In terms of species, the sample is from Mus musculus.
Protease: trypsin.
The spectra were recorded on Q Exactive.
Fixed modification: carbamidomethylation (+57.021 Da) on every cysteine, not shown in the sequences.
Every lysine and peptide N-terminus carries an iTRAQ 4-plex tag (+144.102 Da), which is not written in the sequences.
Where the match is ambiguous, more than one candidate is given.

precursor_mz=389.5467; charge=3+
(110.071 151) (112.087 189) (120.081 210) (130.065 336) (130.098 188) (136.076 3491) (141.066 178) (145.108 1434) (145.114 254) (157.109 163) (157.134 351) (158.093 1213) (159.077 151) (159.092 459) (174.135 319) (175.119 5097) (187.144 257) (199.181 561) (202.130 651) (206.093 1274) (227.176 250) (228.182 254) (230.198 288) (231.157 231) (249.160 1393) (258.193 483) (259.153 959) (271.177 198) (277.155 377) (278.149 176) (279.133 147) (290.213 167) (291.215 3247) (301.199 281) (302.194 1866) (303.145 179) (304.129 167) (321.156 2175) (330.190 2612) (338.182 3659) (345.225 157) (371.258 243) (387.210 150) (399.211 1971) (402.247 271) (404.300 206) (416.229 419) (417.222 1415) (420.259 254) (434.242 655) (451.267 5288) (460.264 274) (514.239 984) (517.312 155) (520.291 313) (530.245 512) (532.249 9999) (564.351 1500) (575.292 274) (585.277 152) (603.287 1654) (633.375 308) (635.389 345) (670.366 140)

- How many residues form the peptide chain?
  The peptide has 10 residues.

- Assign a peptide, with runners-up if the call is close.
  GGASDALLYR (0.99)

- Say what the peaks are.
  imm(R-NH3) 112.087; imm(Y) 136.076; int AS-H2O 141.066; whole tag 145.108; y(1)-H2O+ 157.109; y(1)-NH3+ 158.093; int AS 159.077; a(1)+ 174.135; y(1)+ 175.119; int LL-CO 199.181; b(1)+ 202.130; int LL 227.176; a(2)+ 231.157; int LY-CO 249.160; b(2)+ 259.153; int LY 277.155; a(3)+ 302.194; y(2)-NH3+ 321.156; b(3)+ 330.190; y(2)+ 338.182; b(4)-H2O+ 399.211; b(4)+ 417.222; y(3)-NH3+ 434.242; y(3)+ 451.267; b(5)-H2O+ 514.239; b(5)+ 532.249; y(4)+ 564.351; a(6)+ 575.292; b(6)-H2O+ 585.277; b(6)+ 603.287; y(5)+ 635.389

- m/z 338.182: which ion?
  The peak at m/z 338.182 comes from y(2)+, that is, the last 2 residues (YR), charge 1+.